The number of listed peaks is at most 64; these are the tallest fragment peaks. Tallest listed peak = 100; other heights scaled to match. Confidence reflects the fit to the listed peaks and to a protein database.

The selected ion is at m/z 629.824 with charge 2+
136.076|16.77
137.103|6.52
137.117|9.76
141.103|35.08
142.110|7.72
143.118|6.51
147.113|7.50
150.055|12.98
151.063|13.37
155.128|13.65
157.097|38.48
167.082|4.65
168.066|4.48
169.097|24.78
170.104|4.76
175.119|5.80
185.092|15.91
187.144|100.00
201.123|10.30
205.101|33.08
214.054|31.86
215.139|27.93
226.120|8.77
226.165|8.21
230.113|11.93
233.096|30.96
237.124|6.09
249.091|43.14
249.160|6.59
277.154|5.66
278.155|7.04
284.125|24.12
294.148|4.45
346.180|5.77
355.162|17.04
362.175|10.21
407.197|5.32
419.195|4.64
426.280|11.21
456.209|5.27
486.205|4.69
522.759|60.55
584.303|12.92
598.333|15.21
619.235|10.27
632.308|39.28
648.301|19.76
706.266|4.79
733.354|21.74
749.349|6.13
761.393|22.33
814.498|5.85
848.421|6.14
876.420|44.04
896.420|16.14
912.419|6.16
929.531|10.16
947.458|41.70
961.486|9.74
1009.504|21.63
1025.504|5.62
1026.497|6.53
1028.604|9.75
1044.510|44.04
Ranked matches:
- TLPADYGDSLAK(+8.01) | very high
Molecular formula: C49[13C]6H87N11[15N]2O20
Backbone bonds with an ion: 8 of 11
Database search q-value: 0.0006
Observed mass: 1257.633 Da
Order not fixed by the main ion series: T1-L2, G7-D8, S9-L10
Ion assignments: 187.144 is a2, 522.759 is y10++, 876.420 is y8, 1044.510 is y10, 947.458 is y9, 215.139 is b2, 284.125 is int. PAD, 761.393 is y7, 136.076 is imm. Y, 598.333 is y6, 155.128 is y1, 426.280 is y4, 619.235 is int. PADYGD, 137.117 is y1-H2O, 226.165 is y2, 1026.497 is y10-H2O

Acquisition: The specimen is from Homo sapiens. The sample: strain: HAP1; material: cells; dose: 5 µM; time: 4 hours; extract: diGly (ubiquitin remnant) peptide enrichment. Enzyme: trypsin. Data were collected with HCD fragmentation on Q Exactive Plus.